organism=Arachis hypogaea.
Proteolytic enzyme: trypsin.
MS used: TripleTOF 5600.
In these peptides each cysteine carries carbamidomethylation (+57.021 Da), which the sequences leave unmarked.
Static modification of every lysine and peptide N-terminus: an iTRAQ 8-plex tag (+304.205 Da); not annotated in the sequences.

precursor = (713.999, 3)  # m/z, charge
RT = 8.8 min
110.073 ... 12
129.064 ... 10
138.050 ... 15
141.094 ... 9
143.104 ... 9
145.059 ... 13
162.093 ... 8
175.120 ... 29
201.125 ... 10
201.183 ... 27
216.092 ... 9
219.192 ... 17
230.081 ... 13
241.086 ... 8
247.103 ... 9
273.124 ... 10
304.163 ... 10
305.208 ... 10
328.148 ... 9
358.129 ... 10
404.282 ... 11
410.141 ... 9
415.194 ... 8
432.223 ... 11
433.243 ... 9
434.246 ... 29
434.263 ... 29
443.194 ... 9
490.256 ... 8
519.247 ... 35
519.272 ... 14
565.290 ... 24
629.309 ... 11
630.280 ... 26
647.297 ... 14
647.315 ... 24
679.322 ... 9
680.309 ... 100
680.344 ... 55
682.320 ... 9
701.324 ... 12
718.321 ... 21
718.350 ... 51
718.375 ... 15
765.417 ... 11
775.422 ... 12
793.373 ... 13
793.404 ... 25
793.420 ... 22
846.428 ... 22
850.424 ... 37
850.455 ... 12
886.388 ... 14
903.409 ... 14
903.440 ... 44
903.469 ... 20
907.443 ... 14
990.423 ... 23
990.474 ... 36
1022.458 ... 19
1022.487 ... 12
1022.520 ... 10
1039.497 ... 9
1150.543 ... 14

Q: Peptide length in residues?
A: It contains 17 residues.

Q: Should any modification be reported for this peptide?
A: No, nothing to report.

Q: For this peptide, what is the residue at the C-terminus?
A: R, arginine.

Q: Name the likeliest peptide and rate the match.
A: EMDIGGDQSGQAQSQER - 0.99

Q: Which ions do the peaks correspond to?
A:
y1: 175.120
y2: 304.163
y3-NH3: 415.194
y3: 432.223
b1: 434.263
y4: 519.247
b2: 565.290
y5-H2O: 629.309
y5-NH3: 630.280
y5: 647.315
b3: 680.309
y6-NH3: 701.324
y6: 718.350
a4: 765.417
b4: 793.404
b5: 850.424
y8-NH3: 886.388
y8: 903.440
b6: 907.443
y9: 990.474
b7: 1022.487
b8: 1150.543

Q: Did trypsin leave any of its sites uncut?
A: None.

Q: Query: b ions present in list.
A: b1, b2, b3, b4, b5, b6, b7 and b8.

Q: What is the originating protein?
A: Nucleoside phosphorylase domain-containing protein (Ahy_A07g034081, A0A445CB97), residues 3 to 19.